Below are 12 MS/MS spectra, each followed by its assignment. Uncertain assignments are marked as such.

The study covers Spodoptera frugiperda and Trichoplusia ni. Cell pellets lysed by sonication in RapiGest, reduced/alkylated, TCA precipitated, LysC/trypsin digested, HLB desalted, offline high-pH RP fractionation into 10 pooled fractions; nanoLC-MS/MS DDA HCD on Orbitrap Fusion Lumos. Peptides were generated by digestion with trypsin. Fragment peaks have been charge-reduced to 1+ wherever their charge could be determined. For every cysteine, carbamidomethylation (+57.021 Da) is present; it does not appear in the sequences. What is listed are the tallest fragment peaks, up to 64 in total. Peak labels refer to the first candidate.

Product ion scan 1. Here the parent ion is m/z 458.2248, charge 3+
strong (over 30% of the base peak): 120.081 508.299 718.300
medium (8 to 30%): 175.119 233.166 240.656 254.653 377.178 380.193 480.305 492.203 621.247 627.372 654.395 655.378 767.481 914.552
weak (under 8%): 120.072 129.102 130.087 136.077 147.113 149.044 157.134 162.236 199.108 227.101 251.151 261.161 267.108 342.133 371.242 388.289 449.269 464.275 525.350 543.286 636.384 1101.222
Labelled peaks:
y1 175.119
y3 377.178
y4 492.203
y5 621.247
y6 718.300
b3 371.242
b4 508.299
b4++ 254.653
a4 480.305
internal PE-CO 199.108
internal PE 227.101
internal PED 342.133
imm(F) 120.081
Putative peptide: RLTHFPEDSDR (99%)
Precursor error: -0.4 ppm; Explained intensity: 63%; From protein: Retinal-specific ATP-binding cassette transporter-like isoform X1 (LOC113505221, A0A7E5WS46)

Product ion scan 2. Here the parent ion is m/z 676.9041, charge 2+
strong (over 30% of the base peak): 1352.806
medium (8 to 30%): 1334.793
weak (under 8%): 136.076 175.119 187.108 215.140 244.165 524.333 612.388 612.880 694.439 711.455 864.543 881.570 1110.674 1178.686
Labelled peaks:
y1 175.119
y6 711.455
y8 881.570
y11 1110.674
y12++ 612.388
b12 1178.686
y4-NH3 524.333
y6-NH3 694.439
y8-NH3 864.543
a2 215.140
prec 1352.806
Putative peptide: ELSAAGIAVPIRR (90%)
Precursor error: +0.0 ppm; Explained intensity: 87%

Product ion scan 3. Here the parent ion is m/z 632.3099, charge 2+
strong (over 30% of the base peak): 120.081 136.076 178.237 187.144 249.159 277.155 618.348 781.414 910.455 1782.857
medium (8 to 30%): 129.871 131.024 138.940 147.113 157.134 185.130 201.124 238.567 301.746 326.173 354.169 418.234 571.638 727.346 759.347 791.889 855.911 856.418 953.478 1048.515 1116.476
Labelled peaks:
y1 147.113
y4 418.234
y6 618.348
y7 781.414
y8 910.455
b3 354.169
y2-NH3 201.124
a3 326.173
imm(Y) 136.076
Putative peptide: [-17.0265]-QEIEYSLAEAK (99%)
Precursor error: +1.7 ppm; Explained intensity: 35%

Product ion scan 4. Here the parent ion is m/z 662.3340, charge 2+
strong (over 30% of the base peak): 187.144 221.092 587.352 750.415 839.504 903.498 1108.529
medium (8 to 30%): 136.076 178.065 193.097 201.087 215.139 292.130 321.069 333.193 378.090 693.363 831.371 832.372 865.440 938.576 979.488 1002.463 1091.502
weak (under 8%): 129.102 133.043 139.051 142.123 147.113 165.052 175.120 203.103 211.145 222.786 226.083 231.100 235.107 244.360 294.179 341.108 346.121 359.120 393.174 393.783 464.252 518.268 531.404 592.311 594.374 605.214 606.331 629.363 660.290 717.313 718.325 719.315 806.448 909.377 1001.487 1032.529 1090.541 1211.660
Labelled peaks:
y1 147.113
y4 464.252
y5 592.311
y6 693.363
y7 806.448
y8 903.498
y9 1032.529
b2 221.092
b3 292.130
y1-H2O 129.102
y6-CH4SO 629.363
y8-CH4SO 839.504
a2 193.097
imm(Y) 136.076
Putative peptide: GYAEPLTQAM[+15.9949]VK (99%)
Precursor error: -0.4 ppm; Explained intensity: 36%

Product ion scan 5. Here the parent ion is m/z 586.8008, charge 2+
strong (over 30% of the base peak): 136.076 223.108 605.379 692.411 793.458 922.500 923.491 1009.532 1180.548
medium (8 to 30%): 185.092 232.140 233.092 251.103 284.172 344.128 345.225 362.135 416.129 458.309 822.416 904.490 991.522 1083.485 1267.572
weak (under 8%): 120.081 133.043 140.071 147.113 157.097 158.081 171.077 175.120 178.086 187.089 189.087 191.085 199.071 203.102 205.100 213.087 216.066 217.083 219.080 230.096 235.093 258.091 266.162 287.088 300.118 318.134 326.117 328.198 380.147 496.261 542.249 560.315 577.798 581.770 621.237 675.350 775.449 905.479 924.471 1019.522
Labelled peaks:
y1 175.120
y2 232.140
y3 345.225
y4 458.309
y5 605.379
y6 692.411
y7 793.458
y8 922.500
y9 1009.532
b2 251.103
b3 380.147
y3-NH3 328.198
y7-H2O 775.449
y8-H2O 904.490
y8-NH3 905.479
y9-H2O 991.522
y9-H2O++ 496.261
b2-H2O 233.092
b3-H2O 362.135
a2 223.108
prec-H2O++ 577.798
internal TS-H2O 171.077
internal TS 189.087
internal SE-H2O 199.071
internal SE 217.083
imm(F) 120.081
imm(Y) 136.076
Putative peptide: YSETSFLLGR (99%)
Precursor error: -0.2 ppm; Explained intensity: 71%; From protein: Vam6/Vps39-like protein (LOC113496082, A0A7E5VRT2)

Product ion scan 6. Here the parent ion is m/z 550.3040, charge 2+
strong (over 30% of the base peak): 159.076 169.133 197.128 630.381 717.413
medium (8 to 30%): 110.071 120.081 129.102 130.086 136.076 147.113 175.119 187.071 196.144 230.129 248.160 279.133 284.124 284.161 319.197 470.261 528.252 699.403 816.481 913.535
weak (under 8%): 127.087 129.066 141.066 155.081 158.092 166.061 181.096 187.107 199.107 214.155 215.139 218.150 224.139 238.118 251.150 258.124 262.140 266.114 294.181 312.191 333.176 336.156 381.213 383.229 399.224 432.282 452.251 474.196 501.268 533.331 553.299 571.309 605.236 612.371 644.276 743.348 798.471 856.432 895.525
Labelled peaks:
y1 147.113
y2 248.160
y3 319.197
y4 432.282
y5 533.331
y6 630.381
y7 717.413
y8 816.481
y9 913.535
b2 187.071
b3 284.124
y1-H2O 129.102
y1-NH3 130.086
y6-H2O 612.371
y7-H2O 699.403
y8-H2O 798.471
y9-H2O 895.525
b3-H2O 266.114
a2 159.076
internal PVS 284.161
internal PTL-H2O 294.181
internal PTL 312.191
internal PVSP 381.213
internal PTLA 383.229
internal SPTL 399.224
Putative peptide: DAPVSPTLATK (99%)
Precursor error: +1.2 ppm; Explained intensity: 48%

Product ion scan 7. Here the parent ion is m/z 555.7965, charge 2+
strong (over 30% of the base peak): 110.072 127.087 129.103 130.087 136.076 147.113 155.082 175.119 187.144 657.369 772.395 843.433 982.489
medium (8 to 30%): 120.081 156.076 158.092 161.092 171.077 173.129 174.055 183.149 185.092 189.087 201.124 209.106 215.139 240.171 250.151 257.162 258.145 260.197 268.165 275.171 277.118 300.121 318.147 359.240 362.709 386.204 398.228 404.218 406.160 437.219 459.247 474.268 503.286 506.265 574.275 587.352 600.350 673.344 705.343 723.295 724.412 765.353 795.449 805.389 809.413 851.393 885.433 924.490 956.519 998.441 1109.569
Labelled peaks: none
Putative peptide: unidentified

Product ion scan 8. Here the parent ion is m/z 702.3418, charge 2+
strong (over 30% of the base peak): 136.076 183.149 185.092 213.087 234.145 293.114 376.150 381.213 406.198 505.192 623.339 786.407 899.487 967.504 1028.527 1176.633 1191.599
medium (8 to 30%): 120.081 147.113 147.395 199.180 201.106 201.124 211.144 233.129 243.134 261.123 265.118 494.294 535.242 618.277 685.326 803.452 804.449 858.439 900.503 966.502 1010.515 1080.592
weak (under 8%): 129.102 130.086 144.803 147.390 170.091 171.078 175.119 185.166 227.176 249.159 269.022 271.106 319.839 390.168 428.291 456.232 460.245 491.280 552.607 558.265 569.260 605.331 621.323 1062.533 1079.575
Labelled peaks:
y1 147.113
y2 234.145
y3 381.213
y4 494.294
y5 623.339
y6 786.407
y7 899.487
y8 1028.527
y9 1191.599
b2 213.087
b3 376.150
b4 505.192
b5 618.277
y1-H2O 129.102
y1-NH3 130.086
y5-H2O 605.331
y8-H2O 1010.515
a2 185.092
internal PY-CO 233.129
internal EL 243.134
internal PY 261.123
internal YE-CO 265.118
internal YE 293.114
internal PYE 390.168
internal YEL 406.198
internal ELYE 535.242
internal YELY 569.260
imm(F) 120.081
imm(Y) 136.076
Putative peptide: DPYELYEIFSK (99%)
Precursor error: +2.4 ppm; Explained intensity: 68%; From protein: Carboxylic ester hydrolase (LOC113502559, A0A7E5WGZ1)

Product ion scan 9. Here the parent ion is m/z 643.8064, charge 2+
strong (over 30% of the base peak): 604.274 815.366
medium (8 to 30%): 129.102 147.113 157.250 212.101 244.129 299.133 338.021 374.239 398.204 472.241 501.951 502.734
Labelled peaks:
y1 147.113
y5 604.274
y7 815.366
b2 244.129
b4 472.241
y1-H2O 129.102
internal PN 212.101
Putative peptide: KDDIPNPNMDK (90%)
Precursor error: +0.8 ppm; Explained intensity: 68%; From protein: Uncharacterized protein LOC113505133 isoform X1 (LOC113505133, A0A7E5WT63)

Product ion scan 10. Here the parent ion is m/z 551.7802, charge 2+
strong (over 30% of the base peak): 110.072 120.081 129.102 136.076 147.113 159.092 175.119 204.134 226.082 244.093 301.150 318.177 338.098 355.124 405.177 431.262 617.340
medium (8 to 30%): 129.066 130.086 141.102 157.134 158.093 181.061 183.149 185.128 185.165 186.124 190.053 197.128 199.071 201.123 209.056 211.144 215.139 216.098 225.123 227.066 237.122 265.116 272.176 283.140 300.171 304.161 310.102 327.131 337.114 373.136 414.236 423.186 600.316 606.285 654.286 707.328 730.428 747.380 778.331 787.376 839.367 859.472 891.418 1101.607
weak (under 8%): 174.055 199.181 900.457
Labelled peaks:
y1 147.113
y2 204.134
y3 318.177
y4 431.262
y5 617.340
y6 730.428
y7 859.472
b2 244.093
b3 373.136
y1-H2O 129.102
y1-NH3 130.086
y2-H2O 186.124
y3-NH3 301.150
y4-NH3 414.236
y5-NH3 600.316
b2-H2O 226.082
b2-NH3 227.066
b3-H2O 355.124
b5-H2O 654.286
a2 216.098
internal IW-CO 272.176
internal IW 300.171
imm(W) 159.092
Putative peptide: ENEIWLNGK (99%)
Precursor error: +0.3 ppm; Explained intensity: 53%

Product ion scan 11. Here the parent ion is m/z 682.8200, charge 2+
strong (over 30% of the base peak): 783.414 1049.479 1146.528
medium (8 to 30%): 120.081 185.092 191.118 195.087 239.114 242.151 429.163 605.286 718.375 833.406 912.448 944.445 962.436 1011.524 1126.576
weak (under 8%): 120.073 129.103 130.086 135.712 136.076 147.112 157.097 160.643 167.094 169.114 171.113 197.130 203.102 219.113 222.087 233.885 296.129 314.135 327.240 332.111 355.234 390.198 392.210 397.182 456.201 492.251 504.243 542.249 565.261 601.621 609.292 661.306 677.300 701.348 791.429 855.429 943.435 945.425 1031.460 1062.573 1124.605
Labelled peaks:
y1 147.112
y3 390.198
y4 504.243
y5 605.286
y6 718.375
y7 833.406
y8 962.436
y9 1049.479
y10 1146.528
y11++ 609.292
b2 219.113
y1-H2O 129.103
y1-NH3 130.086
y6-NH3 701.348
y8-H2O 944.445
y8-NH3 945.425
y9-H2O 1031.460
y10-NH3++ 565.261
a2 191.118
internal PS-CO 157.097
internal PS 185.092
internal PSE 314.135
internal SED 332.111
internal PSED 429.163
internal PSEDL 542.249
imm(F) 120.081
Putative peptide: FAPSEDLTNNEK (99%)
Precursor error: -0.1 ppm; Explained intensity: 63%; From protein: Uncharacterized protein LOC113496502 (LOC113496502, A0A7E5VT69)

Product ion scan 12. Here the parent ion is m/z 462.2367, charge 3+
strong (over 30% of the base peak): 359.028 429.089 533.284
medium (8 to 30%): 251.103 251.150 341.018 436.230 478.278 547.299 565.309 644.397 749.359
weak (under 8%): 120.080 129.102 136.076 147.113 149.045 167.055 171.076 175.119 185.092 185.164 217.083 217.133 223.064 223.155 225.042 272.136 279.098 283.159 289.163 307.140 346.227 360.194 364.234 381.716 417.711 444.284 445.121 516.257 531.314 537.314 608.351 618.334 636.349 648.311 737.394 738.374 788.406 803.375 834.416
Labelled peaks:
y1 175.119
y2 289.163
y3 436.230
y4 533.284
y5 648.311
y6 749.359
b2 251.150
b3 364.234
b4 478.278
b5 565.309
b5++ 283.159
b6 636.349
b7 737.394
y2-NH3 272.136
y4-NH3 516.257
y7-NH3 803.375
b3-H2O 346.227
b5-H2O 547.299
b6-H2O 618.334
b7-H2O++ 360.194
b8-H2O 834.416
b8-H2O++ 417.711
a2 223.155
a5 537.314
a6 608.351
internal TD 217.083
imm(F) 120.080
Putative peptide: HLLNSATDPFNR (99%)
Precursor error: -0.9 ppm; Explained intensity: 54%